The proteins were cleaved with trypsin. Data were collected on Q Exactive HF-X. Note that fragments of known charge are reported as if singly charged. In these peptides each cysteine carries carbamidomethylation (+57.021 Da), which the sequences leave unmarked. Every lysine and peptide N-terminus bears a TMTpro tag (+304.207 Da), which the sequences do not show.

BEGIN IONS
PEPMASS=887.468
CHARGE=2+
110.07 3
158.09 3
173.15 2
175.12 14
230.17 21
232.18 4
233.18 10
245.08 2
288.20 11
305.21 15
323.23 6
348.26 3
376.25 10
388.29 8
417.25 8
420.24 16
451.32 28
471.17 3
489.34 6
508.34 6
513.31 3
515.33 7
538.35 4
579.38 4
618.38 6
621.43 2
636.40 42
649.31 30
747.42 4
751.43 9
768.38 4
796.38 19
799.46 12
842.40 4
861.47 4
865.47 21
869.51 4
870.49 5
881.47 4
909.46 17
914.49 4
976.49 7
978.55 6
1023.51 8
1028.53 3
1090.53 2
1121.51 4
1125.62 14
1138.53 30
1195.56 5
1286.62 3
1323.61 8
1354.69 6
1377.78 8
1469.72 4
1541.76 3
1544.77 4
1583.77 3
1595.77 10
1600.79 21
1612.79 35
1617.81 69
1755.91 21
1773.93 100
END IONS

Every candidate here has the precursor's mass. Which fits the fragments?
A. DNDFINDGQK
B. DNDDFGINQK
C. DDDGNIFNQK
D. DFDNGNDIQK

A (DNDFINDGQK). The matched b and y ions number 16 for A, 8 for B, 6 for C and 8 for D.

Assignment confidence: confident, 99%
Fragment matches:
* 305.21 = tag ion
* 420.24 = b1
* 451.32 = y1
* 579.38 = y2
* 636.40 = y3
* 649.31 = b3
* 751.43 = y4
* 768.38 = a4
* 796.38 = b4
* 865.47 = y5
* 881.47 = a5
* 909.46 = b5
* 978.55 = y6
* 1023.51 = b6
* 1121.51 = b7-NH3
* 1125.62 = y7
* 1138.53 = b7
* 1195.56 = b8
* 1323.61 = b9
* 1354.69 = y9
* 1773.93 = prec